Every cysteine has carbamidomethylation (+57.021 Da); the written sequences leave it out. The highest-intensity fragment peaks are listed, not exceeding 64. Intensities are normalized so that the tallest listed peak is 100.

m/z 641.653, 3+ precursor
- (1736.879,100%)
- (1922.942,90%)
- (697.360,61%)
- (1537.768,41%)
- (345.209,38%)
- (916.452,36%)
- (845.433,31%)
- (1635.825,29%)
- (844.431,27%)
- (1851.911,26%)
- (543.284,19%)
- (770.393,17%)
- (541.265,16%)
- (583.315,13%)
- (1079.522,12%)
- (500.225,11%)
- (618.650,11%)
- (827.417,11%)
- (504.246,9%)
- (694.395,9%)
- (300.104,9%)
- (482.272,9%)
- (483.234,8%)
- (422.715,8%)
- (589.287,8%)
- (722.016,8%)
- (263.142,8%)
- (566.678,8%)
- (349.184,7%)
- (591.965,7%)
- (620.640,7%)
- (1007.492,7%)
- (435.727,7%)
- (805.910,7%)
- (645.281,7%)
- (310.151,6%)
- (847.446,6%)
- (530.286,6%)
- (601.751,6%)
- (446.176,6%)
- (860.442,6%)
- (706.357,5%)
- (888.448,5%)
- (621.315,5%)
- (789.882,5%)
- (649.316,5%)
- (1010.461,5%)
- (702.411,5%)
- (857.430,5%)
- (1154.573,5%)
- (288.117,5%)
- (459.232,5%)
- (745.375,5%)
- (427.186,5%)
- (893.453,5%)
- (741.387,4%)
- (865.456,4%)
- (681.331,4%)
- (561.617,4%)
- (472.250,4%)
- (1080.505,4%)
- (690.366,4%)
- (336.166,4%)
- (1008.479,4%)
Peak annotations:
288.117	b3
422.715	b9²⁺
645.281	b7
681.331	b13²⁺
844.431	b9
1079.522	y8
1635.825	y14
1851.911	y16
1922.942	precursor
Assignment: AESAQASAKM[Oxidation]LQEMQRK
Estimated confidence: 0.50
Other candidates: AESAQASAKMLQEM[Oxidation]QRK, probability 0.40
Localization is not certain.
Protein's organism: Homo sapiens
Precursor neutral mass: 1921.937 Da

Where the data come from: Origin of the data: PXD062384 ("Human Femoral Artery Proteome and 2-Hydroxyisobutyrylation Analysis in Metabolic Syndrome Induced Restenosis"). The sample was taken from Homo sapiens. The proteins were cleaved with trypsin. The instrument used was timsTOF Pro. Fragment peaks have been charge-reduced to 1+ wherever their charge could be determined.